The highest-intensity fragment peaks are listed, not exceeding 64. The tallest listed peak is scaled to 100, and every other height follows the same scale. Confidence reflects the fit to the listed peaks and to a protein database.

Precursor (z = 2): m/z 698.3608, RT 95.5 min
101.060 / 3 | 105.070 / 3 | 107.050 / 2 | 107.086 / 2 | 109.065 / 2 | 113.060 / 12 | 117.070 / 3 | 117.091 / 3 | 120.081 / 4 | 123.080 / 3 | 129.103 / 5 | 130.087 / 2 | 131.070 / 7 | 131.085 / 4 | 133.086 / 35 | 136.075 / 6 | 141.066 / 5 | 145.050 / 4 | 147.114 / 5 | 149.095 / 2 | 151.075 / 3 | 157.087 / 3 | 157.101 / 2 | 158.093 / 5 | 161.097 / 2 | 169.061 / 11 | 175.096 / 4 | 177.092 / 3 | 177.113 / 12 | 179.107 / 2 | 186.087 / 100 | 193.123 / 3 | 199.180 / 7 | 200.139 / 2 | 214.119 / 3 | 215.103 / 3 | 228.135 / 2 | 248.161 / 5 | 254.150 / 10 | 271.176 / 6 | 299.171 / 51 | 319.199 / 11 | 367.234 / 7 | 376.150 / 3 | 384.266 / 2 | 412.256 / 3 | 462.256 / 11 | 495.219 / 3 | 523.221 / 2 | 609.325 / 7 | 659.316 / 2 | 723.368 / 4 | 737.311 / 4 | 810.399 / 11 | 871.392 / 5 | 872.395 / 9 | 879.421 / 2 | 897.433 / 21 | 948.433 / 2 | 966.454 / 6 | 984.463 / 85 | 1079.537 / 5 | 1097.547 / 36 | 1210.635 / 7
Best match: ANLLSSSNFE(me)ATK [90%]
PTMs: methylation on E10
Error: +2.1 ppm
Explained intensity: 69%
Cleavages seen: 11 of 12
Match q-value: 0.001
From protein: Cytochrome b-c1 complex subunit 1, mitochondrial (COR1, P07256)
Order not fixed by the main ion series: A1-N2
Peak assignments:
  120.081 immonium F
  129.103 y1-H2O+
  130.087 y1-NH3+
  147.114 y1+
  158.093 a2+
  169.061 b2-NH3+
  186.087 b2+
  200.139 int(NL-CO)
  215.103 int(E(me)A)
  228.135 int(NL)
  248.161 y2+
  271.176 a3+
  299.171 b3+
  319.199 y3+
  376.150 int(SSSN)
  412.256 b4+
  462.256 y4+
  609.325 y5+
  723.368 y6+
  810.399 y7+
  879.421 y8-H2O+
  897.433 y8+
  966.454 y9-H2O+
  984.463 y9+
  1079.537 y10-H2O+
  1097.547 y10+
  1210.635 y11+

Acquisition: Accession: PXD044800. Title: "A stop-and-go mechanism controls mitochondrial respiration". Sampled organism(s): Saccharomyces cerevisiae. Sample details: material: mitochondria. Proteolysis was carried out with trypsin. The instrument used was Orbitrap Exploris 480.